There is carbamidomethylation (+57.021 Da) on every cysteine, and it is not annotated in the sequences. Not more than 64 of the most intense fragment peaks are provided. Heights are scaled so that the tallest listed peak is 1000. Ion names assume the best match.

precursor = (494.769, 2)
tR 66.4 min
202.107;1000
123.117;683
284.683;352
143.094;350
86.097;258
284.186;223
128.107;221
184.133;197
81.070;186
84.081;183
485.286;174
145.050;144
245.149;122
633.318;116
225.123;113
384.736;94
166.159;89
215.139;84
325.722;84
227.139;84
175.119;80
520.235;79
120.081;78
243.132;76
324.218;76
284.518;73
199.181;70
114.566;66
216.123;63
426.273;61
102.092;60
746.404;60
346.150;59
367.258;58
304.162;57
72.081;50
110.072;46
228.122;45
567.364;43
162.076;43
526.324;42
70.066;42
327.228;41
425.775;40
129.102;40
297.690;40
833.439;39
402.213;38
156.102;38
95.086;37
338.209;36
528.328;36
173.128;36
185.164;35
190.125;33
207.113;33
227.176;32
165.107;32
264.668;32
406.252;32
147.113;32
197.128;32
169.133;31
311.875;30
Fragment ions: 86.10 = L/I immonium, 128.11 = a1, 633.32 = y5, 225.12 = b2-H2O, 215.14 = a2, 175.12 = y1, 520.24 = y4, 243.13 = b2, 746.40 = y6, 304.16 = y2, 833.44 = y7, 156.10 = b1, 338.21 = b3-H2O
Sequence: (+42.01)-LSILSEER, 75%
Neutral mass: 987.523 Da

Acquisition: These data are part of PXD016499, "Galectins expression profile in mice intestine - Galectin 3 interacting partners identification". organism=Mus musculus. The sample: strain: C57BL/6; material: jejunum enterocytes. The protein sample was treated with trypsin for digestion. The technique used to fragment the peptides was HCD.